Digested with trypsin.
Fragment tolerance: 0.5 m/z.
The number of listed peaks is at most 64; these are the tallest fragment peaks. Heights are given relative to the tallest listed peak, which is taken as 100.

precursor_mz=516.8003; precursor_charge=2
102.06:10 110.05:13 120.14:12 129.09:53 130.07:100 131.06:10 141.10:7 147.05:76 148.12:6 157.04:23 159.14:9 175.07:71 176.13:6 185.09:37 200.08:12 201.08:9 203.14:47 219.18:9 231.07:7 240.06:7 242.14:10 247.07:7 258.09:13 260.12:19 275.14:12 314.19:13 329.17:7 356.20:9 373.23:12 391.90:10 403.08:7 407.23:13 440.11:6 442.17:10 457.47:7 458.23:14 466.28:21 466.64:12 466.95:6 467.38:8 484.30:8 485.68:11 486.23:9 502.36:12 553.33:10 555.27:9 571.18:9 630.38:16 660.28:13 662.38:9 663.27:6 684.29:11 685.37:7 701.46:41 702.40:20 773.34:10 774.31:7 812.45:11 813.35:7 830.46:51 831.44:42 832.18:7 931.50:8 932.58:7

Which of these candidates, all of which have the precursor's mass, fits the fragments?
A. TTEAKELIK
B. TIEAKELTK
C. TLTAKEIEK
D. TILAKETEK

The peptide is TTEAKELIK (A).

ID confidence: confident, 99%
Peak annotations:
129.09	y1-H2O
130.07	y1-NH3
147.05	y1
175.07	a2
185.09	b2-H2O
203.14	b2
242.14	y2-H2O
260.12	y2
314.19	b3-H2O
356.20	y3-NH3
373.23	y3
403.08	b4
466.28	y8(2+)
484.30	y4-H2O
502.36	y4
630.38	y5
660.28	b6
701.46	y6
702.40	y6 M+1
773.34	b7
812.45	y7-H2O
830.46	y7
931.50	y8